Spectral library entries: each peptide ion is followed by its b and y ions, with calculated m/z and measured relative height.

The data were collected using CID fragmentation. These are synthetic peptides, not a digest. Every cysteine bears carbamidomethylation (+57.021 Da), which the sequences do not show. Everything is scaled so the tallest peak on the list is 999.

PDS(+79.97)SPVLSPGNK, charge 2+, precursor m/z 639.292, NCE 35
213.087 40 b2
261.156 20 y2
318.177 20 y3
380.085 70 b3
406.237 20 y8²⁺
415.230 480 y4
449.753 10 y9²⁺
467.117 40 b4
502.262 490 y5
564.170 20 b5
590.766 999 y11²⁺
615.346 180 y6
663.239 30 b6
714.414 30 y7
776.323 50 b7
811.467 340 y8
863.355 40 b8
898.499 90 y9
1065.498 30 y10
1131.472 10 b11

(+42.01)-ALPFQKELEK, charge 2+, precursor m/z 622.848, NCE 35
227.139 20 b2
276.155 10 y2
324.192 10 b3
389.239 40 y3
461.256 20 y7²⁺
509.782 999 y8²⁺
518.282 30 y4
566.324 180 y9²⁺
599.319 10 b5
646.377 40 y5
774.436 60 y6
856.456 50 b7
921.504 50 y7
969.540 20 b8
1018.557 220 y8
1098.583 20 b9

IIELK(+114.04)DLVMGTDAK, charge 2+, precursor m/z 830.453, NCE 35
333.177 80 y3
356.218 220 b3
417.723 20 y8²⁺
434.225 60 y4
469.302 150 b4
470.279 80 b7²⁺
475.237 20 y9²⁺
491.246 509 y5
585.334 30 b9²⁺
596.306 80 y10²⁺
613.844 20 b10²⁺
622.286 999 y6
652.848 420 y11²⁺
664.368 50 b11²⁺
711.440 290 b5
717.369 529 y12²⁺
721.355 509 y7
757.400 90 b13²⁺
773.911 629 y13²⁺
834.439 50 y8
939.551 240 b7
949.466 769 y9
1038.619 500 b8
1169.660 350 b9
1191.604 470 y10
1226.681 60 b10
1304.688 170 y11
1327.729 90 b11
1433.730 190 y12
1442.756 130 b12
1513.793 70 b13

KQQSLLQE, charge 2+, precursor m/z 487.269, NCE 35
148.060 140 y1
257.161 40 b2
276.119 350 y2
349.713 150 b6²⁺
385.219 180 b3
389.203 360 y3
413.743 370 b7²⁺
472.251 80 b4
502.287 50 y4
585.336 629 b5
589.319 170 y5
698.420 999 b6
717.378 90 y6
826.478 789 b7